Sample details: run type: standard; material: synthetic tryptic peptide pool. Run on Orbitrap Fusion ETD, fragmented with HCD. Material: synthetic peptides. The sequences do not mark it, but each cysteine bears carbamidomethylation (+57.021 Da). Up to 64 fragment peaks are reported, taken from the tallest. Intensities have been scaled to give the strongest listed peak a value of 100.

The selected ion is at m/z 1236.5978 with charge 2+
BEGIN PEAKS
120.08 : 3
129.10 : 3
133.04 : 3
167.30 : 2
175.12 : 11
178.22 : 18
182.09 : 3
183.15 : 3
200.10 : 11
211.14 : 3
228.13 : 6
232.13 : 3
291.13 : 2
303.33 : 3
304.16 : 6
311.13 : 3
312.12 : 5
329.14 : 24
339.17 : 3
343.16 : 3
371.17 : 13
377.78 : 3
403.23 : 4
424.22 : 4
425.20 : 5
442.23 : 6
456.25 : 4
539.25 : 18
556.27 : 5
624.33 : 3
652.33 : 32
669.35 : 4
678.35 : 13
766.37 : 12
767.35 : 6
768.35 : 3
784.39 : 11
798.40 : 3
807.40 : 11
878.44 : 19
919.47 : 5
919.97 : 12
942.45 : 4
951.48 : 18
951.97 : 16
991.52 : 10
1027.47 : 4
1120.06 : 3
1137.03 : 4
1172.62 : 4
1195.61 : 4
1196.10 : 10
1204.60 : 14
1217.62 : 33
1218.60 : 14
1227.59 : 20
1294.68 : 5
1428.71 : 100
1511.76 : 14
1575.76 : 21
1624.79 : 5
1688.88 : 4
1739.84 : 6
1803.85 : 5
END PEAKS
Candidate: QAELNIDIM[Oxidation]PNPELAEQFVER [strong, 90%]
Modifications: oxidation on M9; Formula: C107H170N28O37S; Theoretical neutral mass: 2471.2002 Da; Mass error: -7.8 ppm; Share of listed intensity explained: 75%; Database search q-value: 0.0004; Measured neutral mass: 2471.181 Da; Residues whose order the peaks leave open: Q1-A2, P10-N11, P12-E13, Q17-F18
Marked peaks: y1 175.12, y2 304.16, y3 403.23, y5 678.35, y6 807.40, y7 878.44, y8 991.52, y10 1217.62, y12 1428.71, y13 1575.76, y15 1803.85, y19^2 1137.03, b2 200.10, b3 329.14, b4 442.23, b5 556.27, b6 669.35, b7 784.39, y13-CH4SO 1511.76, y15-CH4SO 1739.84, b2-H2O 182.09, b3-H2O 311.13, b3-NH3 312.12, b4-H2O 424.22, b4-NH3 425.20, b5-NH3 539.25, b6-NH3 652.33, b7-H2O 766.37, b7-NH3 767.35, b9-NH3 1027.47, precursor-CH4SO^2 1204.60, precursor-H2O^2 1227.59, internal-LN 228.13, internal-NID 343.16, internal-LNID 456.25, immonium F 120.08, b7-NH3 iso1 768.35, y10 iso1 1218.60